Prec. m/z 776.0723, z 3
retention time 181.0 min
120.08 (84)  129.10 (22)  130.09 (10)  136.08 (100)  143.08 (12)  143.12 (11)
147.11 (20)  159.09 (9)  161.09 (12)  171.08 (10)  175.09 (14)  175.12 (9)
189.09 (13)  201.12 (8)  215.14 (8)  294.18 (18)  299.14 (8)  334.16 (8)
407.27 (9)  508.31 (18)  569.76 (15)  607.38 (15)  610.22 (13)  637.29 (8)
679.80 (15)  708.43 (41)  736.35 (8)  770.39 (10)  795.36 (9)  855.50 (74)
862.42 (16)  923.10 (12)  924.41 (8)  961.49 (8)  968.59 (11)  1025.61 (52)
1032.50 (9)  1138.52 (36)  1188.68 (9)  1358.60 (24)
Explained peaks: 120.08 Imm-F | 129.10 y1-H2O | 130.09 y1-NH3 | 136.08 Imm-Y | 147.11 y1 | 161.09 a2 | 171.08 b2-H2O | 189.09 b2 | 201.12 internal TV | 215.14 internal TL | 294.18 y2 | 299.14 b3-H2O | 407.27 y3 | 508.31 y4 | 569.76 b10(2+) | 607.38 y5 | 679.80 b12(2+) | 708.43 y6 | 736.35 b13(2+) | 770.39 p-NH3(3+) | 855.50 y7 | 968.59 y8 | 1025.61 y9 | 1138.52 b10 | 1188.68 y10 | 1358.60 b12
Interpretation: STQLVHQDNDYGLFTVTLFK [secure]
Calculated monoisotopic mass: 2325.1641 Da | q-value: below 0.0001 | From protein: V-type proton ATPase subunit C (692828, Q2F673) | Location: 211-230 | Protein's organism: Bombyx mori | Precursor neutral mass: 2325.195 Da

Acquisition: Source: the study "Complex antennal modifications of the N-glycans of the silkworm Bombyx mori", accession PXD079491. In terms of species, the sample is from Bombyx mori. Sample details: extract: HILIC glycopeptide enrichment, trypsin in-solution digest. Enzymatic digestion was performed using trypsin. Acquisition: HCD on Q Exactive HF.